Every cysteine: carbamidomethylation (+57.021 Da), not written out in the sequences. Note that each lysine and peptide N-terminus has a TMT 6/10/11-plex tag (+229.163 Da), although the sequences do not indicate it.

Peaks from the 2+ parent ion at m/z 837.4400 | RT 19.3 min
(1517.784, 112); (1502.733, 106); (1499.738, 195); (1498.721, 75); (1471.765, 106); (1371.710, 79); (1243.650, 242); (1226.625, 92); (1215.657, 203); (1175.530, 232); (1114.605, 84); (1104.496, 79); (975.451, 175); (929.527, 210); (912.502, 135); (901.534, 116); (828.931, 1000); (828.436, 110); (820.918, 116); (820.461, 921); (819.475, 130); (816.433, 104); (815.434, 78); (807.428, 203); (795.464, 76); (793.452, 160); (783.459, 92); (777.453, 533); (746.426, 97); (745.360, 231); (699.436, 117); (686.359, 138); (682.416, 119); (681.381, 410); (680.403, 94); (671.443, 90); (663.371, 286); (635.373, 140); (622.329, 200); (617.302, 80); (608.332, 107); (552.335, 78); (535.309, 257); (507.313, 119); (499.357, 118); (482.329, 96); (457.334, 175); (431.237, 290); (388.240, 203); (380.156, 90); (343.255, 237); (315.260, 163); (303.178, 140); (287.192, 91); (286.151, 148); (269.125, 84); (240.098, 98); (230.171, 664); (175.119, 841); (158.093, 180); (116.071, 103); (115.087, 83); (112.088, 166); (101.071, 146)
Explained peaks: {"Imm-Q": 101.071, "Imm-R-NH3": 112.088, "y1-NH3": 158.093, "y1": 175.119, "tag ion": 230.171, "y2-NH3": 286.151, "y2": 303.178, "a1": 315.260, "b1": 343.255, "y3": 431.237, "b2-NH3": 482.329, "b2": 499.357, "y5": 617.302, "b9²⁺": 622.329, "a4": 671.443, "b4-NH3": 682.416, "b10²⁺": 686.359, "b4": 699.436, "y6": 745.360, "b5-NH3": 783.459, "precursor-H2O²⁺": 828.436, "precursor-NH3²⁺": 828.931, "a6": 901.534, "b6-NH3": 912.502, "b6": 929.527, "y8": 975.451, "y9": 1104.496, "b8": 1114.605, "y10": 1175.530, "a9": 1215.657, "b9-NH3": 1226.625, "b9": 1243.650, "b10": 1371.710}
Top hit: LRAETEQGEQQR (high, 90%)
Formula: C65[13C]4H117N22[15N]O25; Theoretical neutral mass: 1672.8696 Da; Explained intensity: 56%; Bond coverage: 10 of 11; Organism: Mus musculus; Precursor neutral mass: 1672.865 Da; Order taken from the database: T5-E6

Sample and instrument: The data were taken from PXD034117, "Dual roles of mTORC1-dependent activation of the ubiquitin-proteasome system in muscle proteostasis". Taxon: Mus musculus. The protein sample was treated with trypsin for digestion. MS used: Q Exactive HF.